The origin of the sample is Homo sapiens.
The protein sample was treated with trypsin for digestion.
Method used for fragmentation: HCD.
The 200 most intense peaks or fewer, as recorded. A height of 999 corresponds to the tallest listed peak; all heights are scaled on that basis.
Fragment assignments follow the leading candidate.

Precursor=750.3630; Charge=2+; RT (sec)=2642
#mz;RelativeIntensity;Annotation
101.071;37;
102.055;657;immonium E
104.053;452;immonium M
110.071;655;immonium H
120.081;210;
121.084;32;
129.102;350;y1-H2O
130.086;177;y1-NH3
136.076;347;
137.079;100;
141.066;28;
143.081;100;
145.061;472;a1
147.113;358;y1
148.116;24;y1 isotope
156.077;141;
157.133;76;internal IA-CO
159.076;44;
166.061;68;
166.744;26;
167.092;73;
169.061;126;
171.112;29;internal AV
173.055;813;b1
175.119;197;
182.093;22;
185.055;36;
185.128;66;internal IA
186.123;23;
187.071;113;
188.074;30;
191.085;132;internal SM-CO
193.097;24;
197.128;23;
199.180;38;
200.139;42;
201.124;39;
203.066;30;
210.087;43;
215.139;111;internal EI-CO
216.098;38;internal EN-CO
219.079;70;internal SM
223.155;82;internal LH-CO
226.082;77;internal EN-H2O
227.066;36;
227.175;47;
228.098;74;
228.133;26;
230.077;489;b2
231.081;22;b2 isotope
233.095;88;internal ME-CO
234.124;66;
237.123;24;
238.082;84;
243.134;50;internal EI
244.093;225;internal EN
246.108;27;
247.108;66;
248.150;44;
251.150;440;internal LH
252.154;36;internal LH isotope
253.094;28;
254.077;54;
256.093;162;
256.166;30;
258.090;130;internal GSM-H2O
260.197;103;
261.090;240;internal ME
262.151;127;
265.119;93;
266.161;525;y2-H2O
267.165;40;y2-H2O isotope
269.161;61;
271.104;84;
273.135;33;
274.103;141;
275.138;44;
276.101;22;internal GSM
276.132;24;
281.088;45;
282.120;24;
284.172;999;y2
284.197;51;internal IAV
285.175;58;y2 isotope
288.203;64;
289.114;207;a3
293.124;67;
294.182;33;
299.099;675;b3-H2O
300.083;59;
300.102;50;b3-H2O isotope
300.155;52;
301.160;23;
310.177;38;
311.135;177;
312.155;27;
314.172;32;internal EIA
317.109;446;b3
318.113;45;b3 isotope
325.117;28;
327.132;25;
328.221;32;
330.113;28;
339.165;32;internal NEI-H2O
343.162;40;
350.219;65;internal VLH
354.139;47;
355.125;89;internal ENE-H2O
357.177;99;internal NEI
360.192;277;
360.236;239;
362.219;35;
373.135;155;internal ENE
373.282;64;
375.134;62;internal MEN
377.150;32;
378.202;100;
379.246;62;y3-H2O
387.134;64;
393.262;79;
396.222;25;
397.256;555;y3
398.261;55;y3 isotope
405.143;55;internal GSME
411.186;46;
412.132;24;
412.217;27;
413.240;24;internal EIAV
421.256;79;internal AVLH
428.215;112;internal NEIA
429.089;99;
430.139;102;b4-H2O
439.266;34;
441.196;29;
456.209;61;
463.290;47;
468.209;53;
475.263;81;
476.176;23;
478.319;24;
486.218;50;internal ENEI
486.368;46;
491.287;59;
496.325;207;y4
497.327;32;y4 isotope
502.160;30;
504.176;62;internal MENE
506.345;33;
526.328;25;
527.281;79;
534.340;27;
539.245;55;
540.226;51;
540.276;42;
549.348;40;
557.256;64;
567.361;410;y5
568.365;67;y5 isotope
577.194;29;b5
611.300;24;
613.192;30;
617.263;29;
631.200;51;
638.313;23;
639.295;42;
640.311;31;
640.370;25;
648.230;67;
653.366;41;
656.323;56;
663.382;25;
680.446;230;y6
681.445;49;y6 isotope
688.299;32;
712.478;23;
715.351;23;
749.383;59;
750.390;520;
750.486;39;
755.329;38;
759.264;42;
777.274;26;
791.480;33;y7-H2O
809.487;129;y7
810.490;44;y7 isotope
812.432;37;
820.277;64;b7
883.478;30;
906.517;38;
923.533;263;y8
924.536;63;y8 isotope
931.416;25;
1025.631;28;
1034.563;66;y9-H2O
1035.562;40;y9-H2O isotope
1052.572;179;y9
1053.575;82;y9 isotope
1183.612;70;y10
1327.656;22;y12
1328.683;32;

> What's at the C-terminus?
K (lysine).

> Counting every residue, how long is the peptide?
It contains 13 residues.

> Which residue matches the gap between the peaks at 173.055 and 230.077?
A residue mass of 57.021, that of glycine (G), matches the observed gap of 57.022.

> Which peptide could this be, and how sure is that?
(carb)-EGSMENEIAVLHK
Reliability: firm